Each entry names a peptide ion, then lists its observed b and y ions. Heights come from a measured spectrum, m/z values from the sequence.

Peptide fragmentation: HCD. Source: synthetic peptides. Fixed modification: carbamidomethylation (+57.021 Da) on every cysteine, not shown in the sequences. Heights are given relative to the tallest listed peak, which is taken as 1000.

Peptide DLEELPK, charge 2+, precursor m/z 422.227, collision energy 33
147.113; 187 <y1>
229.118; 122 <b2>
244.166; 1000 <y2>
308.171; 17 <y5^2+>
357.250; 158 <y3>
358.161; 20 <b3>
486.292; 95 <y4>
615.335; 317 <y5>
728.419; 14 <y6>

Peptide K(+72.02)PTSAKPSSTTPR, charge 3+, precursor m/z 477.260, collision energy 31
175.119; 1000 <y1>
272.172; 787 <y2>
281.153; 10 <y5^2+>
298.176; 61 <b2>
343.198; 275 <b6^2+>
373.196; 667 <y7^2+>
391.724; 194 <b7^2+>
399.224; 41 <b3>
435.240; 626 <b8^2+>
472.762; 192 <y9^2+>
474.267; 648 <y4>
557.293; 203 <b5>
561.299; 658 <y5>
648.331; 531 <y6>
685.388; 784 <b6>
745.384; 993 <y7>
782.441; 24 <b7>

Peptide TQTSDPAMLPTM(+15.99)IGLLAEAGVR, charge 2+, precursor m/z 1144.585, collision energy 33
175.119; 896 <y1>
230.114; 1000 <b2>
402.246; 342 <y4>
531.289; 217 <y5>
715.410; 189 <y7>
832.351; 281 <b8>
885.515; 367 <y9>
1343.735; 699 <y13>
1587.860; 236 <y15>

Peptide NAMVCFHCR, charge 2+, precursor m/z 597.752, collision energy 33
175.119; 331 <y1>
186.087; 461 <b2>
317.128; 393 <b3>
335.150; 113 <y2>
390.157; 118 <y5^2+>
439.692; 207 <y6^2+>
472.209; 219 <y3>
505.212; 195 <y7^2+>
619.277; 337 <y4>
779.308; 1000 <y5>
878.376; 968 <y6>
1009.417; 494 <y7>

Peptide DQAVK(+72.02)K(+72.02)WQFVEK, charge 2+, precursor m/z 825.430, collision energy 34
147.113; 245 <y1>
244.093; 1000 <b2>
276.155; 117 <y2>
315.130; 837 <b3>
375.224; 93 <y3>
414.198; 111 <b4>
522.292; 277 <y4>
618.835; 63 <y8^2+>
650.351; 142 <y5>
668.369; 46 <y9^2+>
814.430; 28 <b6>
836.430; 363 <y6>
1036.546; 271 <y7>
1236.662; 293 <y8>
1335.731; 99 <y9>
1406.768; 44 <y10>